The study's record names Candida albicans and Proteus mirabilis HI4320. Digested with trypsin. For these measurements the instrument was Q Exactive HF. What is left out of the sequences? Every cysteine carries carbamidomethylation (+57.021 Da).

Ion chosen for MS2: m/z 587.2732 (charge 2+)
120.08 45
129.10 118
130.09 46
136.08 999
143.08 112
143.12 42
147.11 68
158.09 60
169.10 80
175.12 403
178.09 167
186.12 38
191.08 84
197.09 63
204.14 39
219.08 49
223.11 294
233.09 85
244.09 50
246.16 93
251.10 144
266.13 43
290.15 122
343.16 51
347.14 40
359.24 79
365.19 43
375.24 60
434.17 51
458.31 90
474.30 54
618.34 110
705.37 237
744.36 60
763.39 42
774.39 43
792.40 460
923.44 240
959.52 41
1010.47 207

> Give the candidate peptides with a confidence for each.
YSMSSCVIAR
Chance of being right: 99%

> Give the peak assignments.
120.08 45 none
129.10 118 none
130.09 46 none
136.08 999 imm(Y)
143.08 112 none
143.12 42 none
147.11 68 none
158.09 60 y1-NH3
169.10 80 none
175.12 403 y1
178.09 167 none
186.12 38 none
191.08 84 int. SM-CO
197.09 63 none
204.14 39 none
219.08 49 int. SM
223.11 294 a2
233.09 85 b2-H2O
244.09 50 none
246.16 93 y2
251.10 144 b2
266.13 43 none
290.15 122 none
343.16 51 none
347.14 40 int. SCV
359.24 79 y3
365.19 43 none
375.24 60 none
434.17 51 int. SSCV
458.31 90 y4
474.30 54 none
618.34 110 y5
705.37 237 y6
744.36 60 none
763.39 42 none
774.39 43 y7-H2O
792.40 460 y7
923.44 240 y8
959.52 41 none
1010.47 207 y9

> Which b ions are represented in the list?
b2.

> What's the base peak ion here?
The ion at m/z 136.08 is imm(Y), corresponding to the immonium ion of tyrosine.